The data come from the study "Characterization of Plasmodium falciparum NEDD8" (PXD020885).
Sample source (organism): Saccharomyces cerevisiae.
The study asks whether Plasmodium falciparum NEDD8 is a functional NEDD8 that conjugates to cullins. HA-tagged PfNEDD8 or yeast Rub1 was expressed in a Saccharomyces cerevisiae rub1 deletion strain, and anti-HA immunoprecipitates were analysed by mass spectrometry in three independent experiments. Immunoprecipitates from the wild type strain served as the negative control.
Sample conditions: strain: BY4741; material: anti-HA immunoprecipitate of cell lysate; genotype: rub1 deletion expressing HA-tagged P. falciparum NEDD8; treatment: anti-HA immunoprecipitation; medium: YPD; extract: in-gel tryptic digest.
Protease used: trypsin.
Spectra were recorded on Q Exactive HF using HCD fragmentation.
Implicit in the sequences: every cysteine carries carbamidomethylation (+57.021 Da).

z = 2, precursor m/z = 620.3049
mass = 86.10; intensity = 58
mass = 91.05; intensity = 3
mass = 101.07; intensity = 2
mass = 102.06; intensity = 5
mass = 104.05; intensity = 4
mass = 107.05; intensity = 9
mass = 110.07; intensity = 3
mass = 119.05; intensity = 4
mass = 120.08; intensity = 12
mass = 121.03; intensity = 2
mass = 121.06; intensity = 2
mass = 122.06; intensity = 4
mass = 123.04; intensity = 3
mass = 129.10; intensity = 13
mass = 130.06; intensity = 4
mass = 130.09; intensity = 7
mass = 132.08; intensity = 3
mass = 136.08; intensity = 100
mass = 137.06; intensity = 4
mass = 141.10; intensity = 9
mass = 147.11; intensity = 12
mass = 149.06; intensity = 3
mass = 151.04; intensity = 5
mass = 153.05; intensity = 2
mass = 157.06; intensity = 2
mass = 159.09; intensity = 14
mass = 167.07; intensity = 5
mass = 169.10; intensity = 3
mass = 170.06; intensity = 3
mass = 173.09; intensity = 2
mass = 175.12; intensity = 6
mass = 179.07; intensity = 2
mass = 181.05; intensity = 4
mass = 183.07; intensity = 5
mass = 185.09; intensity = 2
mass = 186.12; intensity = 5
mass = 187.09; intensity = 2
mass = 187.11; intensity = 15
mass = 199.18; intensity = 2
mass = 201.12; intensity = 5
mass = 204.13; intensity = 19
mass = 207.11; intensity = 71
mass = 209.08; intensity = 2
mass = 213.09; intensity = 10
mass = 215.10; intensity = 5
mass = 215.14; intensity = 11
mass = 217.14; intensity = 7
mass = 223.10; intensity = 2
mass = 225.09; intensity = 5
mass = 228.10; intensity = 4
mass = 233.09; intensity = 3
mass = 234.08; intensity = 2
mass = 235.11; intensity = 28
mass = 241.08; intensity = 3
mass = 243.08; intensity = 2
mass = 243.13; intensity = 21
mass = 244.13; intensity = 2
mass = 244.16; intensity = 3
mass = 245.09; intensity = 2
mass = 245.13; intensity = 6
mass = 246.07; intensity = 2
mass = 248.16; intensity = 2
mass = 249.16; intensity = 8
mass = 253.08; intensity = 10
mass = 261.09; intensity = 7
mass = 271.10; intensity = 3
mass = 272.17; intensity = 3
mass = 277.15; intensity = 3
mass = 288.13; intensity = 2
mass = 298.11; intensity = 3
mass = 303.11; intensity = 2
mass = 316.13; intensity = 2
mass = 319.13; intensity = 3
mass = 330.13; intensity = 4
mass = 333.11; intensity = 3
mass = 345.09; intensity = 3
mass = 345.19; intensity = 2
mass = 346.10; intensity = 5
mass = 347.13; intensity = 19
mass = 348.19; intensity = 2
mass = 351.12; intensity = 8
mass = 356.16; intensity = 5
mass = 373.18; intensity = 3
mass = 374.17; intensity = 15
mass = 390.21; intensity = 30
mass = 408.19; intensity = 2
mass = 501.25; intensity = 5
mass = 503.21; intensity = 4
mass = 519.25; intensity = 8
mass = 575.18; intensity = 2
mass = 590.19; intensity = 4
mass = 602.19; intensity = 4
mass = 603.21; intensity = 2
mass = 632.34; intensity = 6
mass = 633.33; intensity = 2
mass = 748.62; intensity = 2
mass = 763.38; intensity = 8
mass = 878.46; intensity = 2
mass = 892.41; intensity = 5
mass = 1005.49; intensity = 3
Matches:
1) AYLEMLEWGK (high, 99%)
Mods: none
Molecular formula: C58H86N12O16S
Monoisotopic mass: 1238.6005 Da
Intensity explained: 67%
Bonds covered: 8 of 9
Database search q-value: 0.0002
Precursor neutral mass: 1238.595 Da
Order not fixed by the main ion series: A1-Y2
Peaks accounted for: 136.08 immonium Y, 207.11 a2, 86.10 immonium L/I, 390.21 y3, 235.11 b2, 243.13 int. LE, 204.13 y2, 187.11 y2-17, 374.17 int. LEM, 159.09 immonium W, 129.10 y1-18, 147.11 y1, 215.14 int. LE-28, 519.25 y4, 763.38 y6, 249.16 int. YL-28, 261.09 int. EM, 130.09 y1-17, 217.14 int. ML-28, 632.34 y5, 245.13 int. ML, 102.06 immonium E, 356.16 int. LEM-18, 501.25 y4-18, 186.12 y2-18, 892.41 y7, 104.05 immonium M, 298.11 int. EW-18, 277.15 int. YL, 233.09 int. EM-28, 373.18 y3-17, 348.19 b3, 288.13 int. EW-28, 316.13 int. EW